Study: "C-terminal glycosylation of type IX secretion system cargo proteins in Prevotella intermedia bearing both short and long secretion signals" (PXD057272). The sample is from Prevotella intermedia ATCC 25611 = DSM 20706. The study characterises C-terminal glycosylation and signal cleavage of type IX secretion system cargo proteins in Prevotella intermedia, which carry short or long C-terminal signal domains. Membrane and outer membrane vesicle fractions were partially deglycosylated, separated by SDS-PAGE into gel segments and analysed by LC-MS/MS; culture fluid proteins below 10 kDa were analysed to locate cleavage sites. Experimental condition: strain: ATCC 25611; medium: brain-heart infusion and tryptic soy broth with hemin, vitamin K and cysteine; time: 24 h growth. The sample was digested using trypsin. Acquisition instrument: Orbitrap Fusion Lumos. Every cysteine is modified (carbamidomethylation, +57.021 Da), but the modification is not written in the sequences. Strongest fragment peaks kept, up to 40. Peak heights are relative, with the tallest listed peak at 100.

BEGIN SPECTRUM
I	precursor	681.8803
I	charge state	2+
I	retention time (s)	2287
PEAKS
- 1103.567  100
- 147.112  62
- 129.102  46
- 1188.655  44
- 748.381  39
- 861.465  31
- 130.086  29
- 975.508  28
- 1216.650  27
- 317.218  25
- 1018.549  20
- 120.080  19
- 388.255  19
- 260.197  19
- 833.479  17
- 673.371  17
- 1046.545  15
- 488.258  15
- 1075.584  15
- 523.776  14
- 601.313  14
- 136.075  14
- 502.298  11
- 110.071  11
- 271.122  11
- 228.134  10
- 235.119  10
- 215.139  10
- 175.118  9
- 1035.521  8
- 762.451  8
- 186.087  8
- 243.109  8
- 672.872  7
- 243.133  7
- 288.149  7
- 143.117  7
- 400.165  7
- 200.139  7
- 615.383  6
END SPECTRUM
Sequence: MRELAFLNAGIK
P(correct): 99%
Modified residues: none
Calculated monoisotopic mass: 1361.7489 Da
Precursor error: -2.1 ppm
Intensity explained: 88%
Bonds covered: 8 of 11
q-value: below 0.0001
Residues the ladder does not order: M1-R2, E3-A5
Annotation: y1 = 147.112; y2 = 260.197; y3 = 317.218; y4 = 388.255; y5 = 502.298; y6 = 615.383; y7 = 762.451; b2 = 288.149; b5 = 601.313; b6 = 748.381; b7 = 861.465; b8 = 975.508; b8^2 = 488.258; b9 = 1046.545; b9^2 = 523.776; b10 = 1103.567; b11 = 1216.650; y1-H2O = 129.102; y1-NH3 = 130.086; b2-NH3 = 271.122; b3-NH3 = 400.165; a9 = 1018.549; a11 = 1188.655; parent-H2O^2 = 672.872; parent-NH3^2 = 673.371; int NA = 186.087; int LN-CO = 200.139; int EL-CO = 215.139; int LN = 228.134; int NAG = 243.109; int EL = 243.133; immonium F = 120.080